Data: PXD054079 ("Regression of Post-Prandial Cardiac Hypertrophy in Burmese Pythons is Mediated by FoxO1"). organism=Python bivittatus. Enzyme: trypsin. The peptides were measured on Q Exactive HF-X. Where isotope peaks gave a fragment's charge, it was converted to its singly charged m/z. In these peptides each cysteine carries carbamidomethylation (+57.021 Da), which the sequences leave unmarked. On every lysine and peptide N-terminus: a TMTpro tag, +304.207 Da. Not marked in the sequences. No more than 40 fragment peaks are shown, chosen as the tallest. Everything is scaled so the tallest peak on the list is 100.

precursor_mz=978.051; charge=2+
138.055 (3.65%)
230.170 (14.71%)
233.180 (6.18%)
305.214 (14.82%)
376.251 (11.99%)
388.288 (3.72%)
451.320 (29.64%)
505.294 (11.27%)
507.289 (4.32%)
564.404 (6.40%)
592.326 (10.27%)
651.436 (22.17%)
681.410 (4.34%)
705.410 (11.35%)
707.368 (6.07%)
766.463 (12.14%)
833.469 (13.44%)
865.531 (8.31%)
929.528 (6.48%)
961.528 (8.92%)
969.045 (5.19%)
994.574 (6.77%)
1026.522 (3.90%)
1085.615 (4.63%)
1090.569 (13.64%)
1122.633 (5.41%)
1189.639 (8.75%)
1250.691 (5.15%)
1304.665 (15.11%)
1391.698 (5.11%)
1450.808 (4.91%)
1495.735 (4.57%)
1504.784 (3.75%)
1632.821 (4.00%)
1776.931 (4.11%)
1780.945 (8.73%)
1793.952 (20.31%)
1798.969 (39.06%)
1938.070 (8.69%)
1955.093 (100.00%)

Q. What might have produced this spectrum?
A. AESLQQEVDSLK
Match confidence: almost certain

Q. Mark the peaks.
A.
ion	m/z
tag ion	305.214
b1	376.251
y1	451.320
b2	505.294
y2	564.404
b3	592.326
y3	651.436
b4	705.410
y4	766.463
b5	833.469
y5	865.531
b6	961.528
prec-18^2+	969.045
y6	994.574
b7	1090.569
y7	1122.633
b8	1189.639
y8	1250.691
b9	1304.665
b10	1391.698
y10	1450.808
b11	1504.784
prec	1955.093

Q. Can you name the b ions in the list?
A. b1, b2, b3, b4, b5, b6, b7, b8, b9, b10 and b11.

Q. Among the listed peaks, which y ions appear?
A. y1, y2, y3, y4, y5, y6, y7, y8 and y10.